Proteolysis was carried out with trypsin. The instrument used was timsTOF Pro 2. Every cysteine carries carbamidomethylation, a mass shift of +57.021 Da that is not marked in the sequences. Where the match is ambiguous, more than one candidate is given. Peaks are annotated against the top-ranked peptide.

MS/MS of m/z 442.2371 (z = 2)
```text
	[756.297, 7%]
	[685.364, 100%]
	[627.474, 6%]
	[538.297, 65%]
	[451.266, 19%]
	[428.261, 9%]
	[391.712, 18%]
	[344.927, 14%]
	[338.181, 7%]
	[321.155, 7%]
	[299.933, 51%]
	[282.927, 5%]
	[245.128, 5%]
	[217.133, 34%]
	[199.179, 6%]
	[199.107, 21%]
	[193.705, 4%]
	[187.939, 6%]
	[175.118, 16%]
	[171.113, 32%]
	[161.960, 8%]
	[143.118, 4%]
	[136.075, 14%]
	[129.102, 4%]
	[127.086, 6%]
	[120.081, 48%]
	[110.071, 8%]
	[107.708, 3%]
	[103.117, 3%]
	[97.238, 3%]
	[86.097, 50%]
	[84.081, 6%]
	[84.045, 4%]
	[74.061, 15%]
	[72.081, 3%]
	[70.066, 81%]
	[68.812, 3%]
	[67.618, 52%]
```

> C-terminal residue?
R = arginine.

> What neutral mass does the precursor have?
Applying (m/z − 1.00728) × 2 yields 882.460 Da.

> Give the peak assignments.
175.118 (y1), 338.181 (y2), 451.266 (y3), 538.297 (y4), 685.364 (y5), 391.712 (y6 2+), 199.107 (b2), 321.155 (y2-NH3), 74.061 (a1), 171.113 (a2), 217.133 (internal PF-CO), 245.128 (internal PF), 70.066 (imm(P)), 86.097 (imm(L/I)), 120.081 (imm(F)), 136.075 (imm(Y))

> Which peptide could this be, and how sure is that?
TPFSIYR
Est. probability: 0.99
Could also be: -

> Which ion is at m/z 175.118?
Assignment for m/z 175.118: y1, i.e. the last residue (R), charge 1+.

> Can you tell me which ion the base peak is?
The annotation at m/z 685.364 is y5, which stands for the last 5 residues (FSIYR), charge 1+.